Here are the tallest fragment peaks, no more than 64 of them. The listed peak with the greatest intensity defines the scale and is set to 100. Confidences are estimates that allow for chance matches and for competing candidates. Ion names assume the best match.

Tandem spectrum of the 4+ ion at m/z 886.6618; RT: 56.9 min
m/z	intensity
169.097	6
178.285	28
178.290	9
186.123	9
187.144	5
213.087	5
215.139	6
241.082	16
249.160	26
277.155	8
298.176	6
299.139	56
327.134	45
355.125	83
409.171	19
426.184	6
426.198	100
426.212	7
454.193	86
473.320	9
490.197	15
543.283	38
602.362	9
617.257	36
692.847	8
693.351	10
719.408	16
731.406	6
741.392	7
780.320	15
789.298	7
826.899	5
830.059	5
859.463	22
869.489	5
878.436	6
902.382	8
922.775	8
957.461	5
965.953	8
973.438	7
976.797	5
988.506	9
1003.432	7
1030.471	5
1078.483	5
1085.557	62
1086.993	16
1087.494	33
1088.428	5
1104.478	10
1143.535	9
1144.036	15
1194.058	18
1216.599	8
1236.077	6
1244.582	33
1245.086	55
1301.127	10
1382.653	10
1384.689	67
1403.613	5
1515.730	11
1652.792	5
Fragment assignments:
m/z 169.097: PA internal
m/z 187.144: IT-CO internal
m/z 213.087: a2
m/z 215.139: IT internal
m/z 241.082: b2
m/z 249.160: YI-CO internal
m/z 277.155: YI internal
m/z 327.134: a3
m/z 355.125: b3
m/z 426.198: a4
m/z 454.193: b4
m/z 473.320: y4
m/z 490.197: YYY internal
m/z 543.283: y10 2+
m/z 602.362: y5
m/z 617.257: b5
m/z 692.847: y13 2+
m/z 693.351: y13 2+ iso1
m/z 731.406: y6
m/z 780.320: b6
m/z 826.899: y15 2+
m/z 830.059: y22 3+
m/z 859.463: y8
m/z 988.506: y9
m/z 1078.483: y19-NH3 2+
m/z 1085.557: y10
m/z 1086.993: y19 2+
m/z 1087.494: y19 2+ iso1
m/z 1143.535: y20 2+
m/z 1144.036: y20 2+ iso1
m/z 1194.058: y21 2+
m/z 1216.599: y11
m/z 1236.077: y22-NH3 2+
m/z 1244.582: y22 2+
m/z 1245.086: y22 2+ iso1
m/z 1301.127: y23 2+
m/z 1382.653: y24 2+
m/z 1384.689: y13
m/z 1515.730: y14
m/z 1652.792: y15
Likeliest peptide: [Gln->pyro-Glu]-QENVYYYITTLNENYHMPAMPEGAEEGIRK
ID confidence: 0.99
PTMs: cyclisation to pyroglutamate on the N-terminus | Chemical formula: C157H231N39O51S2 | Matched intensity: 79% | Bonds covered: 20 of 29 | Residues whose order the peaks leave open: Q1-E2, N12-Y15, P18-A19, G23-A24, G27-K30

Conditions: Taxon: Escherichia coli. Recorded for this sample: run type: fraction series; strain: K12; material: affinity pull-down eluate from cell lysate; genotype: SPA-tagged yacL; treatment: anti-FLAG pull-down, bait YacL; extract: sulfo-SDA crosslinked tryptic peptides, peptide size exclusion fraction; fraction: SEC fraction 05. Protein cleavage by trypsin. These spectra were measured on Orbitrap Fusion Lumos.